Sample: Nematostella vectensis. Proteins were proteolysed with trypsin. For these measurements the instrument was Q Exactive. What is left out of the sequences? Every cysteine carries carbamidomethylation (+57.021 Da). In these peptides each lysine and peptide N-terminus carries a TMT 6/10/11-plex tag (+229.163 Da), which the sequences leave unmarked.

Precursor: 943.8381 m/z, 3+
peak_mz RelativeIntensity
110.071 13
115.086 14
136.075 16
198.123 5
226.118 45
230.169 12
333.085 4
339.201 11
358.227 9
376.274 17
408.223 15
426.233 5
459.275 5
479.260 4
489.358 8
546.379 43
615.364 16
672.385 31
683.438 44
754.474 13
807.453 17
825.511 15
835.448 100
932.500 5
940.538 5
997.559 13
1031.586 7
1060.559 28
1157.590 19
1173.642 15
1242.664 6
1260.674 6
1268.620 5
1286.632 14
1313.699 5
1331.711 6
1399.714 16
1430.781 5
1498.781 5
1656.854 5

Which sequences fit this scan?
QTGVGYPQISAVLECGDAAHGLK (prob. 99%)

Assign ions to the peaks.
* 835.448 = b6
* 226.118 = int. PQ
* 683.438 = y4
* 546.379 = y3
* 672.385 = b5
* 1060.559 = b8
* 1157.590 = y9
* 807.453 = a6
* 376.274 = y1
* 136.075 = immonium Y
* 1399.714 = y11
* 615.364 = b4
* 825.511 = y6
* 1173.642 = b9
* 1286.632 = y10
* 110.071 = immonium H
* 754.474 = y5
* 997.559 = y8
* 230.169 = tag ion
* 339.201 = int. PQI
* 358.227 = b1
* 489.358 = y2
* 1260.674 = b10
* 1331.711 = b11
* 1242.664 = b10-H2O
* 198.123 = int. PQ-CO
* 1313.699 = b11-H2O
* 426.233 = int. PQIS
* 1498.781 = y12
* 940.538 = y7
* 1268.620 = y10-H2O
* 932.500 = b7
* 1430.781 = b12
* 459.275 = b2
* 1656.854 = y14
* 333.085 = int. CGD

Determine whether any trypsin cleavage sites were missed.
Zero.

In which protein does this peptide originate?
GMP reductase (NEMVEDRAFT_v1g227565, A7SWU4), residues 193 to 215.